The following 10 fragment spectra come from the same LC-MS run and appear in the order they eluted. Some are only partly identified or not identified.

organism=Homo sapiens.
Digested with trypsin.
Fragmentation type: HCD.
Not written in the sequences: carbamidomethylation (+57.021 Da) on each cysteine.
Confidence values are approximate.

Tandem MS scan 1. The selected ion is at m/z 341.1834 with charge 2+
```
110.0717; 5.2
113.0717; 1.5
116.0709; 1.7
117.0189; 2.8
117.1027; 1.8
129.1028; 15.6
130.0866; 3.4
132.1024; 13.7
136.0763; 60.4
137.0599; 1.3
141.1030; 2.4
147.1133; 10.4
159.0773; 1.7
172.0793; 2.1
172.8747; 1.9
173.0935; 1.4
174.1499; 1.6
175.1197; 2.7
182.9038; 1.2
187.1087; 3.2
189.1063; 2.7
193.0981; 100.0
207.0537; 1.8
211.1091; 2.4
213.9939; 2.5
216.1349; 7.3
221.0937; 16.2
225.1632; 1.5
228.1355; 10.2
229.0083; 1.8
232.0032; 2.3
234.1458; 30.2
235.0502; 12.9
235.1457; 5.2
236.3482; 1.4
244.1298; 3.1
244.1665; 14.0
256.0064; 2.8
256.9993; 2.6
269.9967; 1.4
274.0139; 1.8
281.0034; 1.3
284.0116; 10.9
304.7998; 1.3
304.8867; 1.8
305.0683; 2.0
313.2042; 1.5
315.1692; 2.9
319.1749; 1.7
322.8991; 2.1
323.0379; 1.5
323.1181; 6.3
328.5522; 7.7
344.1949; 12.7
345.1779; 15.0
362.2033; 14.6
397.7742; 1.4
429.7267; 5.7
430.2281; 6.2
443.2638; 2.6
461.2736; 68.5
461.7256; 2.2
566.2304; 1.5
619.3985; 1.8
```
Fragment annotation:
147.1133  y1 +K
234.1458  y2 +S
362.2033  y3 +Q
461.2736  y4 +V
221.0937  b2 +GY
129.1028  y1-H2O
130.0866  y1-NH3
216.1349  y2-H2O
344.1949  y3-H2O
345.1779  y3-NH3
443.2638  y4-H2O
193.0981  a2
228.1355  int. VQ
315.1692  int. VQS
136.0763  imm(Y)
ID: GYVQSK - 0.90
Modified residues: none; Bond coverage: 4 of 5

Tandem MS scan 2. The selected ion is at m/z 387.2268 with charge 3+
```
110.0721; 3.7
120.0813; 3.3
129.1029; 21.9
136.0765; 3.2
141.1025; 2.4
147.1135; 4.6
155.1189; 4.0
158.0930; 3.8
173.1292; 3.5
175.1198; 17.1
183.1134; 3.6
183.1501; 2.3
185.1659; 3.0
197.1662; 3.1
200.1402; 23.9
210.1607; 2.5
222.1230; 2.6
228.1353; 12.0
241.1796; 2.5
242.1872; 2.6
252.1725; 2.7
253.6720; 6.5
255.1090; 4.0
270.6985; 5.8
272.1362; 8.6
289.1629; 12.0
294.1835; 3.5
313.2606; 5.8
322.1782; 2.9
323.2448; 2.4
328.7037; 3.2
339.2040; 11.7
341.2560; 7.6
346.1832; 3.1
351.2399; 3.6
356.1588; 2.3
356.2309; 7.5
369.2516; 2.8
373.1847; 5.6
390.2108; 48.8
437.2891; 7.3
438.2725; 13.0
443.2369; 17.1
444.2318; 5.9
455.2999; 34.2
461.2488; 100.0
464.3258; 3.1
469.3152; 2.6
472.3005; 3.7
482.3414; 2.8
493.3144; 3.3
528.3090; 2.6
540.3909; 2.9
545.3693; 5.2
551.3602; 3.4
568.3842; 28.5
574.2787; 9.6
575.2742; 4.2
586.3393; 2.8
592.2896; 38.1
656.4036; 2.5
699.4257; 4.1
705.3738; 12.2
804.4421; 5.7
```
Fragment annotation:
175.1198  y1 +R
289.1629  y2 +N
390.2108  y3 +T
461.2488  y4 +A
592.2896  y5 +M
705.3738  y6 +I
804.4421  y7 +V
228.1353  b2 +NI
356.2309  b3 +K
455.2999  b4 +V
568.3842  b5 +I
699.4257  b6 +M
158.0930  y1-NH3
272.1362  y2-NH3
373.1847  y3-NH3
443.2369  y4-H2O
222.1230  y4-H2O++
574.2787  y5-H2O
339.2040  b3-NH3
437.2891  b4-H2O
438.2725  b4-NH3
551.3602  b5-NH3
200.1402  a2
540.3909  a5
242.1872  int. IK
341.2560  int. IKV
472.3005  int. KVIM
ID: NIKVIMATNR - 0.50; alternatively NIKVLMATNR - 0.50
Leucine and isoleucine cannot be told apart here.

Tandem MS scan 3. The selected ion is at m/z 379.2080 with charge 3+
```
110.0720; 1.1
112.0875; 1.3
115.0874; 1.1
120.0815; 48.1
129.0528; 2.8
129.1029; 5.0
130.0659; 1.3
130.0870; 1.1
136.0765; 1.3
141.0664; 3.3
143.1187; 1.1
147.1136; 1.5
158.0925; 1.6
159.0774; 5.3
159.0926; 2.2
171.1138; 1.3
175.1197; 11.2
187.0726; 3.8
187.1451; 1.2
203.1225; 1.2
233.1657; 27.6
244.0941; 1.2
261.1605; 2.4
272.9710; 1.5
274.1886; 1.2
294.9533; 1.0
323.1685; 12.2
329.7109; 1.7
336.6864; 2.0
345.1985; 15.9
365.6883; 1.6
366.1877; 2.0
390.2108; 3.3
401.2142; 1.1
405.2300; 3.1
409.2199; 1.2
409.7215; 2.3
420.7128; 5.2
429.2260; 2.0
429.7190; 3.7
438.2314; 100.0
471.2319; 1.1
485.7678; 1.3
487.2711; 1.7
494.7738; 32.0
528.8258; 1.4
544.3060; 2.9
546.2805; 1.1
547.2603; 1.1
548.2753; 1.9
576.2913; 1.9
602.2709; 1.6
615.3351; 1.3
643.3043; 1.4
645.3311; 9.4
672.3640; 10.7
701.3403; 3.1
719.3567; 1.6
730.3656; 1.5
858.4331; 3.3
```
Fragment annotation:
175.1197  y1 +R
274.1886  y2 +V
405.2300  y3 +M
345.1985  y6++ +GAR
409.7215  y7++ +E
438.2314  y8++ +G
494.7738  y9++ +I
261.1605  b2 +FI
158.0925  y1-NH3
544.3060  y4-NH3
672.3640  y6-NH3
336.6864  y6-NH3++
858.4331  y8-NH3
429.2260  y8-H2O++
429.7190  y8-NH3++
485.7678  y9-H2O++
233.1657  a2
143.1187  int. IG-CO
159.0774  int. GE-CO
171.1138  int. IG
187.0726  int. GE
244.0941  int. GEG
112.0875  imm(R-NH3)
120.0815  imm(F)
ID: FIGEGARMVR - 0.99
Modified residues: none; Bond coverage: 7 of 9

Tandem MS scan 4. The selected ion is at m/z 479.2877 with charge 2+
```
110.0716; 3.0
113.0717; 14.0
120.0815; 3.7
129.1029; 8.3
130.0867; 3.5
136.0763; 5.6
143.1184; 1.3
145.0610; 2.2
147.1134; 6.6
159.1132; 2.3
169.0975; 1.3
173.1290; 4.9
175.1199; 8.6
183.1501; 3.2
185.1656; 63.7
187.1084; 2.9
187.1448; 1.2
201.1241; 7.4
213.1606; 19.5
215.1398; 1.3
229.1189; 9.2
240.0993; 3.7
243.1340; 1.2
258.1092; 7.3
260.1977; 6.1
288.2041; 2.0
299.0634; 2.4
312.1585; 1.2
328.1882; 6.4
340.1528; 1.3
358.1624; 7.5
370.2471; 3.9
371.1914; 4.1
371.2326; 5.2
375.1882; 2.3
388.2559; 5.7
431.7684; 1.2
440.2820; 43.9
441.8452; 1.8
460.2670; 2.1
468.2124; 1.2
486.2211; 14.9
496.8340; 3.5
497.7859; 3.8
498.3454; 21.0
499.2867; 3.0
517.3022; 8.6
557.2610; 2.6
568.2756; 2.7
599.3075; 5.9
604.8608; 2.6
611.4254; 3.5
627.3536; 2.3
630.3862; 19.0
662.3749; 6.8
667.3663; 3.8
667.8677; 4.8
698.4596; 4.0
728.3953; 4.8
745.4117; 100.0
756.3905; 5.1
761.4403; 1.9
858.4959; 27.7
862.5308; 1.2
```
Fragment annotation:
147.1134  y1 +K
260.1977  y2 +I
388.2559  y3 +Q
517.3022  y4 +Q(deam)
630.3862  y5 +L
745.4117  y6 +D
858.4959  y7 +L
213.1606  b2 +VL
328.1882  b3 +D
129.1029  y1-H2O
130.0867  y1-NH3
370.2471  y3-H2O
371.2326  y3-NH3
499.2867  y4-H2O
185.1656  a2
201.1241  int. LD-CO
215.1398  int. LQ(deam)-CO
229.1189  int. LD
243.1340  int. LQ(deam)
258.1092  int. Q(deam)Q
358.1624  int. DLQ(deam)
371.1914  int. LQ(deam)Q
486.2211  int. DLQ(deam)Q
ID: VLDLQ(deam)QIK - 0.99
Modified residues: deamidation on Q5; Bond coverage: 7 of 7

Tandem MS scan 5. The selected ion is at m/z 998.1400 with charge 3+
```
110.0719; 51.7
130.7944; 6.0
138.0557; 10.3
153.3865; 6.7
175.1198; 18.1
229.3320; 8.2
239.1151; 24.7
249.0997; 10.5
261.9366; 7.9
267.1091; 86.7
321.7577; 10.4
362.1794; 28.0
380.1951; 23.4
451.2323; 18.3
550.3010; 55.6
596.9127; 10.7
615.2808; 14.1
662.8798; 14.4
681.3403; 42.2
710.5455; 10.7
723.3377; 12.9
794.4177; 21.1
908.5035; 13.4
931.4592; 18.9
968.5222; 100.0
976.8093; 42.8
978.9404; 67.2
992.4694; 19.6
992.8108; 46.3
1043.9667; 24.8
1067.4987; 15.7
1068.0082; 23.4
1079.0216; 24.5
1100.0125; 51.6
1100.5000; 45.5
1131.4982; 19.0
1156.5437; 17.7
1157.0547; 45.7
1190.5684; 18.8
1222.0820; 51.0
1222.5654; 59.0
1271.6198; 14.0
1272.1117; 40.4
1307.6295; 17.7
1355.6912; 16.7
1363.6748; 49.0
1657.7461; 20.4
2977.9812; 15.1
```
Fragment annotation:
175.1198  y1 +R
1131.4982  y9
723.3377  y12++ +AKD
1657.7461  y14 +PD
978.9404  y18++
1100.0125  y20++ +LE
1156.5437  y21++ +L
1222.0820  y22++ +M
1363.6748  y25++ +IAV
267.1091  b2 +HE
380.1951  b3 +I
451.2323  b4 +A
550.3010  b5 +V
681.3403  b6 +M
794.4177  b7 +L
931.4592  b18++
1068.0082  y20-CH4SO++
249.0997  b2-H2O
362.1794  b3-H2O
239.1151  a2
976.8093  precursor-CH4SO+++
992.4694  precursor-NH3+++
110.0719  imm(H)
992.8108  precursor-NH3+++ isotope
1157.0547  y21++ isotope
ID: HEIAVMLLEGGANPDAKDHYEATAM(ox)HR - 0.90
Modified residues: oxidation on M25; Bond coverage: 11 of 26

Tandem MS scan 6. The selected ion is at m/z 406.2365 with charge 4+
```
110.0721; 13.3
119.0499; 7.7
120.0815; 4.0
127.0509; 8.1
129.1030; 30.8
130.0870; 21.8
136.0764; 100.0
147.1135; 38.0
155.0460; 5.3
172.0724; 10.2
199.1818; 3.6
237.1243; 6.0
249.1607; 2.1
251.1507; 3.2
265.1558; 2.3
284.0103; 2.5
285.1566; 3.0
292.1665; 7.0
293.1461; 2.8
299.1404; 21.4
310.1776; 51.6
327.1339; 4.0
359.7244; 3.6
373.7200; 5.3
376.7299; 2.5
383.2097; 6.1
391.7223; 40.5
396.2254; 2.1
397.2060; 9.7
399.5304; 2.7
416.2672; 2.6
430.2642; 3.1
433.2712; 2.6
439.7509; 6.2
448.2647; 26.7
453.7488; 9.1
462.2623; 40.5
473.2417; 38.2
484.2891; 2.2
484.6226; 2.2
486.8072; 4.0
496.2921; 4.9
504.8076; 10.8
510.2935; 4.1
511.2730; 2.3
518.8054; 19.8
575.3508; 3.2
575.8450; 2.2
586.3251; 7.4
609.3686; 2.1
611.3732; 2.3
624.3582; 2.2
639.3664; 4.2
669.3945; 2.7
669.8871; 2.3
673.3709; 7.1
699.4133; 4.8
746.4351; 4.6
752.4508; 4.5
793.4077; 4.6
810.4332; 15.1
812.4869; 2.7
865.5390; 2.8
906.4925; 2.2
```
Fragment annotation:
147.1135  y1 +K
310.1776  y2 +Y
473.2417  y3 +Y
237.1243  y3++
586.3251  y4 +L
699.4133  y5 +L
669.3945  y10++
484.2891  y11+++ +L
172.0724  b2 +GN
285.1566  b3 +L
673.3709  b6 +KM(ox)I
810.4332  b7 +H
462.2623  b8++ +I
518.8054  b9++ +L
575.3508  b10++ +L
129.1030  y1-H2O
130.0870  y1-NH3
292.1665  y2-H2O
155.0460  b2-NH3
396.2254  b4-NH3
496.2921  b5-CH4SO
746.4351  b7-CH4SO
793.4077  b7-NH3
397.2060  b7-NH3++
906.4925  b8-NH3
453.7488  b8-NH3++
510.2935  b9-NH3++
251.1507  int. IH
299.1404  int. YY-CO
327.1339  int. YY
511.2730  int. M(ox)IHI
110.0721  imm(H)
136.0764  imm(Y)
484.6226  y11+++ isotope
ID: GNLKM(ox)IHILLYYK - 0.99
Modified residues: oxidation on M5; Bond coverage: 9 of 12

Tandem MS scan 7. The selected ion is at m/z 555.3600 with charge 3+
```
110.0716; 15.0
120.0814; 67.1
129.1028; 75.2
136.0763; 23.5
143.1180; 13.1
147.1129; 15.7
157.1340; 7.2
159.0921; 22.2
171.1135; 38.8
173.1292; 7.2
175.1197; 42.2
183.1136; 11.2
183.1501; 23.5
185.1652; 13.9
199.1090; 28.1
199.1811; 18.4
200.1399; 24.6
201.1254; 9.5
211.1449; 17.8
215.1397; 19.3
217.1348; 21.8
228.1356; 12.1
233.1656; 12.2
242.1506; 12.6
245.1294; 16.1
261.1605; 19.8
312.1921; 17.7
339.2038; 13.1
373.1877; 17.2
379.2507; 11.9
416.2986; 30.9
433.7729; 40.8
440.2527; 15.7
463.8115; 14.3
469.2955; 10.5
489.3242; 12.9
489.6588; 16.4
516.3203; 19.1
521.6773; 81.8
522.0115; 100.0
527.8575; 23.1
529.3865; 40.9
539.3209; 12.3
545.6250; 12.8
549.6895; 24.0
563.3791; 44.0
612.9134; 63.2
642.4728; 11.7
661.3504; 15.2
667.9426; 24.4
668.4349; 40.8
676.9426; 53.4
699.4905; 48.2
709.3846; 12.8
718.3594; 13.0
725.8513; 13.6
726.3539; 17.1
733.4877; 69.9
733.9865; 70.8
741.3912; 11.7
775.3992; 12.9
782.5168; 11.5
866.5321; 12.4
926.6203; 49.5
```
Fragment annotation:
175.1197  y1 +R
416.2986  y3 +LK
529.3865  y4 +I
642.4728  y5 +L
699.4905  y6 +G
926.6203  y9 +GGL
463.8115  y9++
527.8575  y10++ +K
563.3791  y11++ +A
612.9134  y12++ +V
676.9426  y13++ +Q
733.4877  y14++ +L
489.3242  y14+++
521.6773  y15+++ +P
199.1090  b2 +TP
312.1921  b3 +L
440.2527  b4 +Q
539.3209  b5 +V
200.1399  y3-NH3++
668.4349  y13-NH3++
171.1135  a2
549.6895  precursor-NH3+++
183.1501  int. PL-CO
211.1449  int. PL
228.1356  int. QV
242.1506  int. LQ
339.2038  int. PLQ
489.6588  y14+++ isotope
522.0115  y15+++ isotope
733.9865  y14++ isotope
ID: TPLQVAKGGLGLILKR - 0.99
Modified residues: none; Bond coverage: 12 of 15

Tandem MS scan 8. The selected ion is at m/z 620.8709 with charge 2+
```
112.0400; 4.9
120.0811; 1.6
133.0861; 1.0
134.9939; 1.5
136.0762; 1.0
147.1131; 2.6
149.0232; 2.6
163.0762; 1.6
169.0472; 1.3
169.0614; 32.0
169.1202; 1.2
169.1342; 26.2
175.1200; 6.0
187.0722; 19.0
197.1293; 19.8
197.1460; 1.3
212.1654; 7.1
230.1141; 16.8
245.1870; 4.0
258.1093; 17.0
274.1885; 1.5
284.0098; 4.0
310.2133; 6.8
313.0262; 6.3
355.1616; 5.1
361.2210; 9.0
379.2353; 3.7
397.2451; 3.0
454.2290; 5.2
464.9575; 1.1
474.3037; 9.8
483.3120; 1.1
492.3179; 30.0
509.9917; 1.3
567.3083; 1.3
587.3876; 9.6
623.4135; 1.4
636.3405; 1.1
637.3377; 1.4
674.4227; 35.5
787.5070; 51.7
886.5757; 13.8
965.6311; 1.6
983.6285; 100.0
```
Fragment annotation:
175.1200  y1 +R
274.1885  y2 +V
361.2210  y3 +S
474.3037  y4 +L
587.3876  y5 +L
674.4227  y6 +S
787.5070  y7 +L
886.5757  y8 +V
983.6285  y9 +P
492.3179  y9++
187.0722  b2 +(ac)-SG
258.1093  b3 +A
355.1616  b4 +P
454.2290  b5 +V
483.3120  y9-H2O++
169.0614  b2-H2O
636.3405  b7-H2O
230.1141  a3
169.1342  int. PV-CO
197.1293  int. PV
310.2133  int. PVL
397.2451  int. PVLS
623.4135  int. PVLSLL
ID: (ac)-SGAPVLSLLSVR - 0.99
Modified residues: acetylation on the N-terminus; Bond coverage: 10 of 11

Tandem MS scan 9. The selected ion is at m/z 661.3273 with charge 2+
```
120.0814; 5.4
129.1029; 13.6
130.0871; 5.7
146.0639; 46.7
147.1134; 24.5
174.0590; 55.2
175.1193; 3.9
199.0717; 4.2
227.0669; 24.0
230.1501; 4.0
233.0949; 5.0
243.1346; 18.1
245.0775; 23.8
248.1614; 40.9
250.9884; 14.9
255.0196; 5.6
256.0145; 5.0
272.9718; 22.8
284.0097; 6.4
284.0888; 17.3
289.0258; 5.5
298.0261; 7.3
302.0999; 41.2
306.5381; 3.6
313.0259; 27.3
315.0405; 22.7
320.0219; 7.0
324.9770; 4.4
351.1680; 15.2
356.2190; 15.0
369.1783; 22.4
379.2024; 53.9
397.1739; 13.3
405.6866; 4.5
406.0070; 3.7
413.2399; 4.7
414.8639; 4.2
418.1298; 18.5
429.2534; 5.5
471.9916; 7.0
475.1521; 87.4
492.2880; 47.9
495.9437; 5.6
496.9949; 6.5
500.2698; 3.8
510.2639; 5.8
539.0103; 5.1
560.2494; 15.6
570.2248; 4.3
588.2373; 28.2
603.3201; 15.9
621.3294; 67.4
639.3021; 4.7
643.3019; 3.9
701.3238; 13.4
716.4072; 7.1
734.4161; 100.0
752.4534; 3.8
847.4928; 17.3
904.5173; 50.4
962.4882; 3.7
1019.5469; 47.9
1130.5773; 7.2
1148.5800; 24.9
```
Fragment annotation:
147.1134  y1 +K
248.1614  y2 +T
379.2024  y3 +M
492.2880  y4 +I
621.3294  y5 +E
734.4161  y6 +L
847.4928  y7 +L
904.5173  y8 +G
1019.5469  y9 +D
1148.5800  y10 +E
174.0590  b1 +(ac)-M
418.1298  b3 +ED
475.1521  b4 +G
588.2373  b5 +L
701.3238  b6 +L
129.1029  y1-H2O
130.0871  y1-NH3
230.1501  y2-H2O
603.3201  y5-H2O
716.4072  y6-H2O
1130.5773  y10-H2O
570.2248  b5-H2O
146.0639  a1
227.0669  int. ED-H2O
233.0949  int. MT
243.1346  int. LE
245.0775  int. ED
284.0888  int. EDG-H2O
302.0999  int. EDG
356.2190  int. LLE
413.2399  int. GLLE
ID: (ac)-MEDGLLEIMTK - 0.99
Modified residues: acetylation on the N-terminus; Bond coverage: 10 of 10

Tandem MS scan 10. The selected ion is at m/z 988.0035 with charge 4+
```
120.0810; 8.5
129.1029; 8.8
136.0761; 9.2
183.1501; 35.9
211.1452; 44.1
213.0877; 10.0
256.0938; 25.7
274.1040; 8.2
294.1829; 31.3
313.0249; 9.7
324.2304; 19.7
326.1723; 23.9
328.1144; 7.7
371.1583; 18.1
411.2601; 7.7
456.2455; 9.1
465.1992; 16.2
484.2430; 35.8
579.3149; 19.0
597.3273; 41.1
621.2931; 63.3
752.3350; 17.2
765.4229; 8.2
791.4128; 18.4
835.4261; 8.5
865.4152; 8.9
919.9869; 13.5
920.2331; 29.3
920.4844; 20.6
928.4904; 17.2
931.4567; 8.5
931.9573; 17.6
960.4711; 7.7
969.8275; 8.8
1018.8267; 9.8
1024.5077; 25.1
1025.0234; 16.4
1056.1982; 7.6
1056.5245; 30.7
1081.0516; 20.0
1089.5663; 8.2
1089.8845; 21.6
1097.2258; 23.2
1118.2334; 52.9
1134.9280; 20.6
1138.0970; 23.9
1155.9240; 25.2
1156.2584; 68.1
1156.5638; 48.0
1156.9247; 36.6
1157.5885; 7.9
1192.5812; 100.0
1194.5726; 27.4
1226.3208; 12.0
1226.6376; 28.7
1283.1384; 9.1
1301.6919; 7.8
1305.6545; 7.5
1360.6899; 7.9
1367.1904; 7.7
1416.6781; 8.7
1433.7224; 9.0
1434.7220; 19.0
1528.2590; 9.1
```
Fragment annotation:
294.1829  y2 +FK
621.2931  y5 +PDD
752.3350  y6 +M
865.4152  y7 +L
1192.5812  y10 +PVM
1305.6545  y11 +I
1433.7224  y12 +Q
835.4261  y14++ +HV
1360.6899  y24++
1056.1982  y27+++ +LM(ox)W
1118.2334  y29+++ +SV
1155.9240  y30+++ +L
274.1040  b3 +ASD
371.1583  b4 +P
484.2430  b5 +L
597.3273  b6 +L
129.1029  y1-H2O
256.0938  b3-H2O
579.3149  b6-H2O
765.4229  b8-H2O
456.2455  a5
324.2304  int. PLL
326.1723  int. DPL
328.1144  int. PDD
411.2601  int. PLLS
120.0810  imm(F)
1156.2584  y30+++ isotope
ID: ASDPLLSVLM(ox)WGVNHSINELSHVQIPVMLMPDDFK - 0.90
Modified residues: oxidation on M10; Bond coverage: 14 of 34